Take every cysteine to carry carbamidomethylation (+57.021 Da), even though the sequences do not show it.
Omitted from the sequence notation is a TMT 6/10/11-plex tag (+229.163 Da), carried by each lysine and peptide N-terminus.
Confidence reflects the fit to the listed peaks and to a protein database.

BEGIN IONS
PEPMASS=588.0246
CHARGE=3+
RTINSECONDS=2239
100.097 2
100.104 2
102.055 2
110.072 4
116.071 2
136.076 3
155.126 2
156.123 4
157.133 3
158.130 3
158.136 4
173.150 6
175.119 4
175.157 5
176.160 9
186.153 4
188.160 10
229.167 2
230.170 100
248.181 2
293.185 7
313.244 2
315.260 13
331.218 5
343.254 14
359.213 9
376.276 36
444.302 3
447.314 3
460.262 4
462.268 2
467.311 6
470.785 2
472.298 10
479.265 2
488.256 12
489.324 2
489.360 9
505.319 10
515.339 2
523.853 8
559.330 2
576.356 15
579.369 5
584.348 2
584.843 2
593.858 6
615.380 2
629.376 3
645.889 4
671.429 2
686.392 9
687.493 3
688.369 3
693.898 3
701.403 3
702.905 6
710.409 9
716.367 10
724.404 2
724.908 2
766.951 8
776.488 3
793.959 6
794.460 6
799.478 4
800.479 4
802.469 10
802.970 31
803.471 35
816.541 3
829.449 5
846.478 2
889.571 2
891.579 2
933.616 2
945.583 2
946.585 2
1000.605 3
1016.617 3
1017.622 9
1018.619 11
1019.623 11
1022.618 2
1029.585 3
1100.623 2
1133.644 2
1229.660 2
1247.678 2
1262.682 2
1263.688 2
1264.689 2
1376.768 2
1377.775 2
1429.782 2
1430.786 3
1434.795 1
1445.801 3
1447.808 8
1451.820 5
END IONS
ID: IEDELKAEK, very high
Theoretical neutral mass: 1761.0493 Da | Error: +1.5 ppm | Bonds covered: 7 of 8 | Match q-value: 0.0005 | Measured neutral mass: 1761.052 Da | Order not shown by the fragments: D3-E4
Ion assignments:
* 102.055 = imm. E
* 230.170 = cleaved tag
* 315.260 = a1
* 343.254 = b1
* 376.276 = y1
* 444.302 = a2
* 467.311 = y4++
* 472.298 = b2
* 505.319 = y2
* 515.339 = y5-NH3++
* 523.853 = y5++
* 559.330 = a3
* 576.356 = y3
* 579.369 = y6-H2O++
* 593.858 = b6++
* 629.376 = b7++
* 645.889 = y7++
* 671.429 = int. ELKA
* 688.369 = a4
* 693.898 = b8++
* 701.403 = y8-H2O++
* 710.409 = y8++
* 716.367 = b4
* 829.449 = b5
* 933.616 = y4

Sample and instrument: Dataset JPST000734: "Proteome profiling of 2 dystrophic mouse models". The sample was taken from Mus musculus. Sample conditions: strain: C57BL/6 background; material: tibialis anterior muscle; health: mixed: healthy and Duchenne muscular dystrophy models; multiplexed genotypes: wild type, mdx, mdx52 (3 mice each); fraction: IEF fraction 45. Digest: trypsin. Spectra from Q Exactive, fragmentation method HCD.